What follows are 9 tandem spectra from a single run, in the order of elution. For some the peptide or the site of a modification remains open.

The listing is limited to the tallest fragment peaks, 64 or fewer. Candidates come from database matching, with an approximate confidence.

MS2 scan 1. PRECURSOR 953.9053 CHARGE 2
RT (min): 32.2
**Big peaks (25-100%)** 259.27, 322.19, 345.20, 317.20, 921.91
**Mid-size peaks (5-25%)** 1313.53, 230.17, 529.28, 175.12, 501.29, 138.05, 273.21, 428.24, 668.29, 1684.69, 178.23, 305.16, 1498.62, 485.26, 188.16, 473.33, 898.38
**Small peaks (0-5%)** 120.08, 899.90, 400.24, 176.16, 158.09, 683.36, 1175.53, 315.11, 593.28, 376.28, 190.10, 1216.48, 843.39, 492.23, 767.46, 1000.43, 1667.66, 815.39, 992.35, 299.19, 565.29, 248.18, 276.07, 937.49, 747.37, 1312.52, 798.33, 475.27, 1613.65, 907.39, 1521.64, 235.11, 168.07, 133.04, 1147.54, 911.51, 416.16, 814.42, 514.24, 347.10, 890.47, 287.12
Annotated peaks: [(175.12, "y1 +R"), (322.19, "y2 +F"), (668.29, "y5 +AC(cam)D"), (898.38, "y7 +TE"), (1216.48, "y10 +GC(cam)T"), (1313.53, "y11 +P"), (345.20, "b1 +(tmt)-D"), (492.23, "b2 +M(ox)"), (593.28, "b3 +T"), (747.37, "b5 +PG"), (907.39, "b6 +C(cam)"), (158.09, "y1-NH3"), (305.16, "y2-NH3"), (428.24, "b2-CH4SO"), (529.28, "b3-CH4SO"), (683.36, "b5-CH4SO"), (843.39, "b6-CH4SO"), (317.20, "a1"), (565.29, "a3"), (315.11, "int PGC(cam)"), (347.10, "int AC(cam)D"), (416.16, "int TPGC(cam)"), (120.08, "imm(F)"), (133.04, "imm(C(cam))"), (230.17, "cleaved tag")]
Top candidate: (tmt)-DM(ox)TPGC(cam)TTEAC(cam)DFR isolated at M+1, probability 0.99
Theoretical neutral mass: 1904.7906 Da
Cleavages seen: 10 of 13
Protein: Peroxiredoxin Bcp (ygaF, Q796Y8)
Position in protein: 40-53

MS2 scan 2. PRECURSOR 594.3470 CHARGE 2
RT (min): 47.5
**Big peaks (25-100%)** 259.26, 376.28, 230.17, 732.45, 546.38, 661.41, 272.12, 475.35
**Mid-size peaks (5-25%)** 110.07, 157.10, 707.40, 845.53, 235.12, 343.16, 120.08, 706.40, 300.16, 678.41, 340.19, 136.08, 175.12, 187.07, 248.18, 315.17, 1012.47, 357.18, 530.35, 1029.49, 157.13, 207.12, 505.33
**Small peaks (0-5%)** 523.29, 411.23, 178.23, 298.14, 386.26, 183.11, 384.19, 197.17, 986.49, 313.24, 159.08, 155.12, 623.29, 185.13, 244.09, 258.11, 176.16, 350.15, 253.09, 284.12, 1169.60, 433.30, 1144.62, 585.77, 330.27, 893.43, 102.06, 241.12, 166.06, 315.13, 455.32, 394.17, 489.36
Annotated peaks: [(376.28, "y1 +K(tmt)"), (475.35, "y2 +V"), (546.38, "y3 +A"), (661.41, "y4 +D"), (732.45, "y5 +A"), (845.53, "y6 +L"), (157.10, "b2 +GV"), (272.12, "b3 +D"), (343.16, "b4 +A"), (315.17, "a4"), (157.13, "int AL-CO"), (159.08, "int DA-CO"), (185.13, "int AL"), (187.07, "int DA"), (258.11, "int ADA"), (300.16, "int DAL"), (357.18, "int ADAV"), (230.17, "cleaved tag")]
Top candidate: GVDALADAVK(tmt), probability 0.99
Theoretical neutral mass: 1186.6760 Da
Cleavages seen: 8 of 9
Protein: Chaperonin GroEL (groEL, P28598)
Position in protein: 18-27

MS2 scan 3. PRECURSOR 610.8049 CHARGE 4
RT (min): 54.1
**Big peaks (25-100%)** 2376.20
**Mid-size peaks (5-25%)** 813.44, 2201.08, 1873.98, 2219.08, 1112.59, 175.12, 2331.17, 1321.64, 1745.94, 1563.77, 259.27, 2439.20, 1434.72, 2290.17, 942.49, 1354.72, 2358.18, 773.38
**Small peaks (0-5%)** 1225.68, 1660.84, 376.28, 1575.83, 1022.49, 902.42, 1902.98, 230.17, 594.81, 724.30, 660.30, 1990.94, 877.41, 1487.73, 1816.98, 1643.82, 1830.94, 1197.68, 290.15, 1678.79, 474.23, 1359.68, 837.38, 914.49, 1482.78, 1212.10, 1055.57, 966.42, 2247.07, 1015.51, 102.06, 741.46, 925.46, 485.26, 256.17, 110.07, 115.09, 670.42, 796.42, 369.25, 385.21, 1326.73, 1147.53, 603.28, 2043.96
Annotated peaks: none made
Top candidate: no reliable match

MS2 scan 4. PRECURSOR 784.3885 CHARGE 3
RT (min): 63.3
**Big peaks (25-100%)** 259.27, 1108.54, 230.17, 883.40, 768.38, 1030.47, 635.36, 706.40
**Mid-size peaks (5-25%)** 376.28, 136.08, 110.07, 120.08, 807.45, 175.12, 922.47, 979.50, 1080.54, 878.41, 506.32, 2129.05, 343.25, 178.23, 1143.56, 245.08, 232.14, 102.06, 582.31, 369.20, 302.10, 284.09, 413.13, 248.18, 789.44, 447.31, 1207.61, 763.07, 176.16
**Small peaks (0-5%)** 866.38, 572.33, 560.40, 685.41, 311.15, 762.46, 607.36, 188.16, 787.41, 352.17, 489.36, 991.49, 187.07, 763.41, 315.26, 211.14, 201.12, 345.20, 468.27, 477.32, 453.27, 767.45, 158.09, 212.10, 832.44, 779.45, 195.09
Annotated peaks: [(175.12, "y1 +R"), (232.14, "y2 +G"), (369.20, "y3 +H"), (468.27, "y4 +V"), (582.31, "y5 +N"), (768.38, "y7 +GE"), (883.40, "y8 +N(deam)"), (1030.47, "y9 +F"), (1143.56, "y10 +L"), (343.25, "b1 +(tmt)-L"), (506.32, "b2 +Y"), (635.36, "b3 +E"), (706.40, "b4 +A"), (807.45, "b5 +T"), (922.47, "b6 +D"), (979.50, "b7 +G"), (1108.54, "b8 +E"), (1207.61, "b9 +V"), (158.09, "y1-NH3"), (352.17, "y3-NH3"), (866.38, "y8-NH3"), (789.44, "b5-H2O"), (315.26, "a1"), (607.36, "a3"), (779.45, "a5"), (1080.54, "a8"), (187.07, "int GE"), (195.09, "int HG"), (284.09, "int DGE-H2O"), (302.10, "int DGE"), (102.06, "imm(E)"), (110.07, "imm(H)"), (120.08, "imm(F)"), (136.08, "imm(Y)"), (230.17, "cleaved tag")]
Top candidate: (tmt)-LYEATDGEVLFN(deam)GENVHGR isolated at M+1, probability 0.90
Theoretical neutral mass: 2349.1440 Da
Cleavages seen: 17 of 18
Protein: Oligopeptide transport ATP-binding protein OppF (oppF, P24137)
Position in protein: 58-76

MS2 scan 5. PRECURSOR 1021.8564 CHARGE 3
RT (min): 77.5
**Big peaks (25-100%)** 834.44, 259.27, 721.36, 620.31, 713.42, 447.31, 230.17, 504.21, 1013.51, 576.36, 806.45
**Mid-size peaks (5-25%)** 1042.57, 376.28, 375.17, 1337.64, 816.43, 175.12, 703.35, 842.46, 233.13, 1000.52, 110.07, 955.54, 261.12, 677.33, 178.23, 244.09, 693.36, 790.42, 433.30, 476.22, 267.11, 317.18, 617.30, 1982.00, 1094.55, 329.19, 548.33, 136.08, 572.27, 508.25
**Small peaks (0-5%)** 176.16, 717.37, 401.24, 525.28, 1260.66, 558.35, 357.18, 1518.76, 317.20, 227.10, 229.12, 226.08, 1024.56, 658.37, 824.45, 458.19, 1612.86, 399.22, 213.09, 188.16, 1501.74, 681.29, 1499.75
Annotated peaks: [(376.28, "y1 +K(tmt)"), (447.31, "y2 +A"), (576.36, "y3 +E"), (713.42, "y4 +H"), (842.46, "y5 +E"), (955.54, "y6 +L"), (1042.57, "y7 +S"), (693.36, "y10²⁺ +DN(deam)I"), (1499.75, "y11 +N"), (317.20, "b1 +(tmt)-S"), (620.31, "b4 +TSD"), (721.36, "b5 +T"), (834.44, "b6 +I"), (1094.55, "b8 +PY"), (1337.64, "b10 +NE"), (558.35, "y3-H2O"), (824.45, "y5-H2O"), (1024.56, "y7-H2O"), (703.35, "b5-H2O"), (816.43, "b6-H2O"), (806.45, "a6"), (226.08, "int NE-H2O"), (229.12, "int N(deam)I"), (233.13, "int PY-CO"), (244.09, "int NE"), (261.12, "int PY"), (267.11, "int EH"), (357.18, "int NEI"), (375.17, "int PYN"), (458.19, "int LNDN(deam)"), (504.21, "int PYNE"), (617.30, "int PYNEI"), (110.07, "imm(H)"), (136.08, "imm(Y)"), (230.17, "cleaved tag")]
Top candidate: (tmt)-STSDTIPYNEILNDN(deam)ISLEHEAK(tmt) isolated at M+1, probability 0.90
Theoretical neutral mass: 3061.5497 Da
Cleavages seen: 15 of 22
Protein: Iron-sulfur cluster assembly protein SufB (sufB, O32162)
Position in protein: 384-406

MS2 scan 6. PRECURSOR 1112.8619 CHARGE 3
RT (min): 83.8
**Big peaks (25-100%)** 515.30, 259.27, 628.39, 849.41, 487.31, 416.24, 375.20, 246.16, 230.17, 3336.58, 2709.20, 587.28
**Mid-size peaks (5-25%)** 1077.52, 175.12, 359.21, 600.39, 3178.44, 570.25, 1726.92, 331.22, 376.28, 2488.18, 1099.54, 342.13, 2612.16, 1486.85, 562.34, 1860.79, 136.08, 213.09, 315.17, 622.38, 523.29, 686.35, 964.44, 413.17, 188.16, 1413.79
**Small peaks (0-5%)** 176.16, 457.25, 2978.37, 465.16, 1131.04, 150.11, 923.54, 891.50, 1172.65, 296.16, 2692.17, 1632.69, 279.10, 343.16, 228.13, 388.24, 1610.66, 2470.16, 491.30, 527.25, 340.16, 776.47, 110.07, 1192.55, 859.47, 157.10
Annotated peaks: none made
Top candidate: no confident match

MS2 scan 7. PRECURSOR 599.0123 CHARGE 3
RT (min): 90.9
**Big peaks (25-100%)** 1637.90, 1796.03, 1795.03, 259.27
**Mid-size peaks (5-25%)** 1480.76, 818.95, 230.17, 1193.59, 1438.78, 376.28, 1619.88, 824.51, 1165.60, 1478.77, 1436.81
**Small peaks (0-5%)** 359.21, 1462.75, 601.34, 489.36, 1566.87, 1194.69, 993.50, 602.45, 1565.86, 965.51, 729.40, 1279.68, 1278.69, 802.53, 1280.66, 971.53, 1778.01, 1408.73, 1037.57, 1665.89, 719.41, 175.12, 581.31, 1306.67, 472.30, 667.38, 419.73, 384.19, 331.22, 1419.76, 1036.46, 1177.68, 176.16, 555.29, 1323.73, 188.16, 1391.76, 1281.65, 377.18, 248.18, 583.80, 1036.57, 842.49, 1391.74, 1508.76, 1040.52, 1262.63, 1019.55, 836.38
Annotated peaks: [(376.28, "y1 +K(tmt)"), (489.36, "y2 +L"), (602.45, "y3 +I"), (802.53, "y5 +AE"), (1194.69, "y8 +QLE(na)"), (1323.73, "y9 +E"), (1436.81, "y10 +I"), (359.21, "b1 +(tmt)-E"), (472.30, "b2 +I"), (601.34, "b3 +E"), (729.40, "b4 +Q"), (842.49, "b5 +L"), (993.50, "b6 +E(na)"), (1193.59, "b8 +AE"), (1306.67, "b9 +I"), (1419.76, "b10 +L"), (331.22, "a1"), (965.51, "a6"), (1165.60, "a8"), (1391.76, "a10"), (1795.03, "parent"), (230.17, "cleaved tag"), (1796.03, "parent 13C")]
Top candidate: (tmt)-EIEQLEAEILK(tmt) and a sodium ion in place of a proton (+21.982 Da), position not fixed by the fragments, probability 0.40

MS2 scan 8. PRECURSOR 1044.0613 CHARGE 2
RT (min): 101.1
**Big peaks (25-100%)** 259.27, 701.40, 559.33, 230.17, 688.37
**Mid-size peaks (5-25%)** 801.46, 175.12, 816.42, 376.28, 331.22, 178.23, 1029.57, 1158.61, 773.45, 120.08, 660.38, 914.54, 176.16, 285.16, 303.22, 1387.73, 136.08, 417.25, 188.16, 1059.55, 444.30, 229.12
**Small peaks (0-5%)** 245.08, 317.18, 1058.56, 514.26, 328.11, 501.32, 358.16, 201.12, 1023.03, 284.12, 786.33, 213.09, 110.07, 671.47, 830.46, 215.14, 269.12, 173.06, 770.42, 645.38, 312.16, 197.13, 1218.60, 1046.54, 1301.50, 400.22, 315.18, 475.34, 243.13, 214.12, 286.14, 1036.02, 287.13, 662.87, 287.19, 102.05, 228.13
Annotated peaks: [(175.12, "y1 +R"), (417.25, "y3 +LE"), (701.40, "y6 +AVN"), (816.42, "y7 +N(deam)"), (1058.56, "y9 +EL"), (331.22, "b1 +(tmt)-T"), (444.30, "b2 +L"), (559.33, "b3 +D"), (688.37, "b4 +E"), (801.46, "b5 +I"), (914.54, "b6 +I"), (1029.57, "b7 +N(deam)"), (1158.61, "b8 +E"), (287.13, "y2-NH3"), (400.22, "y3-NH3"), (514.26, "y4-NH3"), (303.22, "a1"), (660.38, "a4"), (201.12, "int LD-CO"), (214.12, "int VN"), (215.14, "int EI-CO"), (228.13, "int NL"), (229.12, "int LD"), (243.13, "int EI"), (245.08, "int DE"), (285.16, "int AVN"), (286.14, "int N(deam)AV"), (358.16, "int LDE"), (102.05, "imm(E)"), (230.17, "cleaved tag")]
Top candidate: (tmt)-TLDEIIN(deam)ELN(deam)AVNLER, probability 0.98
Theoretical neutral mass: 2086.0997 Da
Cleavages seen: 12 of 15
Protein: Uncharacterized zinc protease YmxG (ymxG, Q04805)
Position in protein: 368-383

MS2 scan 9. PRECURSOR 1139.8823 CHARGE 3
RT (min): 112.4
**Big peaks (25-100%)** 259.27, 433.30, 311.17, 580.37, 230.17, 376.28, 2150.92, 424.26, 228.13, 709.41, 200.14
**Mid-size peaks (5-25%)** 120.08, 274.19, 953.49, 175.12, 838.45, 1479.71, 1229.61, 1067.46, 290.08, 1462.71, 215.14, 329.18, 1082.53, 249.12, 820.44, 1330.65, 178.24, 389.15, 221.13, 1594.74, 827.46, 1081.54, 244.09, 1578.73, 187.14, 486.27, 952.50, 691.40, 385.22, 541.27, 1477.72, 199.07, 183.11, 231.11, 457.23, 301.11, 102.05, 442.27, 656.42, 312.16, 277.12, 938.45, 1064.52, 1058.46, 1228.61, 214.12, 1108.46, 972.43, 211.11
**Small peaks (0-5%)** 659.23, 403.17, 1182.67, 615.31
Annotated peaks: [(376.28, "y1 +K(tmt)"), (433.30, "y2 +G"), (580.37, "y3 +F"), (709.41, "y4 +E"), (838.45, "y5 +E"), (952.50, "y6 +N"), (1081.54, "y7 +E"), (541.27, "y7²⁺"), (1228.61, "y8 +F"), (228.13, "b2 +NI"), (329.18, "b3 +T"), (442.27, "b4 +I"), (691.40, "y4-H2O"), (820.44, "y5-H2O"), (1064.52, "y7-NH3"), (211.11, "b2-NH3"), (311.17, "b3-H2O"), (312.16, "b3-NH3"), (424.26, "b4-H2O"), (200.14, "a2"), (187.14, "int IT-CO"), (215.14, "int IT"), (221.13, "int FT-CO"), (231.11, "int FT-H2O"), (244.09, "int DQ"), (249.12, "int FT"), (277.12, "int FE"), (290.08, "int C(cam)E"), (301.11, "int DQG"), (389.15, "int C(cam)EV"), (403.17, "int LC(cam)E"), (102.05, "imm(E)"), (120.08, "imm(F)"), (230.17, "cleaved tag")]
Top candidate: NITIVDDQGNEQLC(cam)EVLFTFENEEFGK(tmt), probability 0.90
Theoretical neutral mass: 3416.6285 Da
Cleavages seen: 11 of 26
Protein: UPF0473 protein YrzB (yrzB, O34828)
Position in protein: 7-33

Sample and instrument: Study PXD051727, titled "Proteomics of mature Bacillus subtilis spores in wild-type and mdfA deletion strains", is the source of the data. Organism of origin: Bacillus subtilis PY79. Spores lysed in 8 M urea, reduced with TCEP, alkylated with chloroacetamide, digested with LysC and trypsin, C18 desalted, TMT10plex labelled, high-pH reversed-phase fractionated into 8 fractions; nano-UPLC C18 with Orbitrap Fusion Lumos HCD data-dependent acquisition. Sample details: strain: PY79; material: mature spores; extract: high pH reversed-phase peptide fraction; fraction: 1. Proteins were proteolysed with trypsin.